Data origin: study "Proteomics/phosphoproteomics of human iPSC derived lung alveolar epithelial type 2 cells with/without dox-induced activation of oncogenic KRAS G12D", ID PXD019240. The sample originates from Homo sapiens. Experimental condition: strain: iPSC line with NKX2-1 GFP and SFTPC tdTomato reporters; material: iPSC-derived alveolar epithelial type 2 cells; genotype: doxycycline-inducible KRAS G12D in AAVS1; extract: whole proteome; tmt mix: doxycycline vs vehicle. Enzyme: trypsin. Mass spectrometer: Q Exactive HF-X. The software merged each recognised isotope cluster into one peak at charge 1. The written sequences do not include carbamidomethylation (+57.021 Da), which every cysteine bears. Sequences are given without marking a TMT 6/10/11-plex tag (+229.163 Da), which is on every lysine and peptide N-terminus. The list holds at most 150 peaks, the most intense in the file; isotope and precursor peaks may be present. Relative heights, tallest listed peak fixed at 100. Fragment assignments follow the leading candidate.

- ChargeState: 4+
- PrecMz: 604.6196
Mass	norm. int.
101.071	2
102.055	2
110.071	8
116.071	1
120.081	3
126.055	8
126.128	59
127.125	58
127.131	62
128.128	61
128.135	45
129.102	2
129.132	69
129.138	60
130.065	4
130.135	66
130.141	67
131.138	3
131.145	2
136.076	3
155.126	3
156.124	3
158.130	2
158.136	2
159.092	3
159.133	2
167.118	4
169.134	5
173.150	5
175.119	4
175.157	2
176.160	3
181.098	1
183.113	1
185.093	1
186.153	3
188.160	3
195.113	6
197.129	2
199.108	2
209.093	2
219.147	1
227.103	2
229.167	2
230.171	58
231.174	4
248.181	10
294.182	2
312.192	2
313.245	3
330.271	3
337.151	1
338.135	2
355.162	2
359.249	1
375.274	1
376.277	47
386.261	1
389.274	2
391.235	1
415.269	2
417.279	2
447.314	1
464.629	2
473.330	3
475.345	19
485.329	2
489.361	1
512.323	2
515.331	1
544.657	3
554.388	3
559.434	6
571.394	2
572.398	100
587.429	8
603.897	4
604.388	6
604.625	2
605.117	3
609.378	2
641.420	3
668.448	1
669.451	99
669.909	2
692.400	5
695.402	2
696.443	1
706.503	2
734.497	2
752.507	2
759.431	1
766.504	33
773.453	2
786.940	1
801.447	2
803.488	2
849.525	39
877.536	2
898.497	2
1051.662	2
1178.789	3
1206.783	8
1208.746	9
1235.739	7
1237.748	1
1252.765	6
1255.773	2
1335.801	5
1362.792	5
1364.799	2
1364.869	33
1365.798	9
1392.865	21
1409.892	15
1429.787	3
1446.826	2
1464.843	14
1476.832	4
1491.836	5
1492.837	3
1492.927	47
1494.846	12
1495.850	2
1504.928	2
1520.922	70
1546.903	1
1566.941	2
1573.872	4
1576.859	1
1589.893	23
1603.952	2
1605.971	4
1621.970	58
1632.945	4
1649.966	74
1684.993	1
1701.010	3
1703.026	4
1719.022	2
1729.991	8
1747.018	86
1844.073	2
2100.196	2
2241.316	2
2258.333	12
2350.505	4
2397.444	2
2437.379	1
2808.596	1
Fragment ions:
imm(Q) 101.071
imm(E) 102.055
imm(F) 120.081
tag reporter 126.128
tag reporter 127.125
tag reporter 127.131
tag reporter 128.128
tag reporter 128.135
tag reporter 129.132
tag reporter 129.138
tag reporter 130.135
tag reporter 130.141
tag reporter 131.138
tag reporter 131.145
imm(W) 159.092
int PP-CO 167.118
int PV-CO 169.134
int PP 195.113
int PV 197.129
int EP-CO 199.108
int EP-H2O 209.093
int EP 227.103
tag ion 230.171
tag ion 13C 231.174
int PPV 294.182
int QEP-H2O 337.151
int QEP 355.162
y1-NH3 359.249
y1 376.277
int PPPV 391.235
y2 475.345
y3-H2O 554.388
a1 559.434
y3 572.398
b1 587.429
prec++++ 604.625
y4 669.451
a2 706.503
b2 734.497
y5 766.504
int KWQE 801.447
b3 849.525
y6-H2O 877.536
a4 1178.789
b4 1206.783
a5 1364.869
b5 1392.865
a6 1492.927
b6 1520.922
y9 1566.941
a7 1621.970
b7-NH3 1632.945
b7 1649.966
a8 1719.022
b8-NH3 1729.991
b8 1747.018
b9 1844.073
Likeliest peptide: KFDKWQEPPPVK (prob. 99%)
Molecular formula: C104[13C]16H187N21[15N]4O26
Theoretical neutral mass: 2414.4497 Da
Precursor error: -0.2 ppm
Intensity explained: 81%
From protein: U4/U6 small nuclear ribonucleoprotein Prp31 (PRPF31, Q8WWY3)
Residues: 327-338
Taxon: Homo sapiens
Measured neutral mass: 2414.449 Da
Stretches of unproven order: none